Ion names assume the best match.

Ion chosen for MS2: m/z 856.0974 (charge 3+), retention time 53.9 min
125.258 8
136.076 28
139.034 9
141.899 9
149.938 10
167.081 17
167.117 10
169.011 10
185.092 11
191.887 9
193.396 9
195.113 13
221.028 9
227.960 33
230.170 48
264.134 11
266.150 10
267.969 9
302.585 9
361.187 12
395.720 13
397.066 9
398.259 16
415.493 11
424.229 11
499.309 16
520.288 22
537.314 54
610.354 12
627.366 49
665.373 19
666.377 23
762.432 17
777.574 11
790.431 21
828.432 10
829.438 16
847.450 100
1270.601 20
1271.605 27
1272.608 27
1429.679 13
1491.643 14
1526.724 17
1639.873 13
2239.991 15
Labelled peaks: 537.31 y5; 665.37 y7; 828.43 y8; 1270.60 y12; 398.26 b2; 499.31 b3; 627.37 b4; 790.43 b5; 847.45 b6; 520.29 y5-NH3; 829.44 b6-H2O; 762.43 a5; 167.08 int PS-H2O; 167.12 int PP-CO; 185.09 int PS; 195.11 int PP; 266.15 int APP; 136.08 Imm-Y; 230.17 cleaved tag; 1271.61 y12+i; 1272.61 y12+2i
Candidates:
  [TMT6plex]-PATQYGPPPSAPSEEYGAPPAPR, probability 90%
Molecular formula: C113[13C]4H173N28[15N]O36
Share of listed intensity explained: 64%
Cleavages seen: 9 of 22
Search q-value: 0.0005
Precursor neutral mass: 2565.270 Da
Residues whose order the peaks leave open: P1-A2, P7-A11, P12-E15, G17-A18, P19-R23

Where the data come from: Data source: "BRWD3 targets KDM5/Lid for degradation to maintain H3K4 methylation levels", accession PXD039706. The sample was taken from Drosophila melanogaster. The enzyme used for digestion was trypsin. Precursors were fragmented using HCD; instrument: Orbitrap Fusion.